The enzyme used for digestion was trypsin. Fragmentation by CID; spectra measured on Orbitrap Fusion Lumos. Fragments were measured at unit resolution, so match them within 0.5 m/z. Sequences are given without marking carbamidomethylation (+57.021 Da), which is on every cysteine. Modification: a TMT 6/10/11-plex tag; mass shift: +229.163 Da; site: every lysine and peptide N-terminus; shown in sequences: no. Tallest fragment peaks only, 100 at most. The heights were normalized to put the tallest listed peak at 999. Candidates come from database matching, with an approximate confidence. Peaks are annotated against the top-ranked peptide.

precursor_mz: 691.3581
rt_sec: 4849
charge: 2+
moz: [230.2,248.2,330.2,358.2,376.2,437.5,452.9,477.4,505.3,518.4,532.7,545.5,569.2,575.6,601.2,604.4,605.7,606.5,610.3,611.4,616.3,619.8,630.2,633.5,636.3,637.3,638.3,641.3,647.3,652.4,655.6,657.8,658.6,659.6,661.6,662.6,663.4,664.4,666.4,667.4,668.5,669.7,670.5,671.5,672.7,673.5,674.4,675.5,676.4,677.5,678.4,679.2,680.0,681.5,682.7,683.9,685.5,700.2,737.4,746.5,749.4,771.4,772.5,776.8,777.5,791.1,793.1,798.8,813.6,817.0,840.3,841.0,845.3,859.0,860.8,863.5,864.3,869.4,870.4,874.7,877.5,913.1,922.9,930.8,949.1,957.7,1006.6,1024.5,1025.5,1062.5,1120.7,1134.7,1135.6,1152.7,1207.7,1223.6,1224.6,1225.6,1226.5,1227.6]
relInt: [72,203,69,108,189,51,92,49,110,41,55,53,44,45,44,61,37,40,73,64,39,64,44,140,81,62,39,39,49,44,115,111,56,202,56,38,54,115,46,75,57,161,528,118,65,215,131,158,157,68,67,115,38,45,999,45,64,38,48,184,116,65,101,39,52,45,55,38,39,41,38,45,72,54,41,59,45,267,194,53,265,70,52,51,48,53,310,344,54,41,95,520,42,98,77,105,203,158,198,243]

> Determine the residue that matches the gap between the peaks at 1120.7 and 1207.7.
Delta = 87.0; match: serine (S) (residue mass 87.0).

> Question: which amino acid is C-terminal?
Arginine, symbol R.

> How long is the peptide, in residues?
Its length is 9 residues.

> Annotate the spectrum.
376.2 [y(3) +NSR], 636.3 [y(5) +ME], 749.4 [y(6) +L], 1024.5 [y(8) +FQ], 358.2 [b(1) +Q], 633.5 [b(3) +FQ], 746.5 [b(4) +L], 1006.6 [b(6) +ME], 1120.7 [b(7) +N], 1207.7 [b(8) +S], 616.3 [b(3)-NH3], 330.2 [a(1)], 477.4 [a(2)], 505.3 [y(4) or b(2)], 877.5 [y(7) or b(5)], 682.7 [prec-H2O 2+], 1025.5 [y(8) isotope]

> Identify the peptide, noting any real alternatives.
#1 QFQLMENSR (99%)

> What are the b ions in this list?
b1, b3, b4, b6, b7 and b8.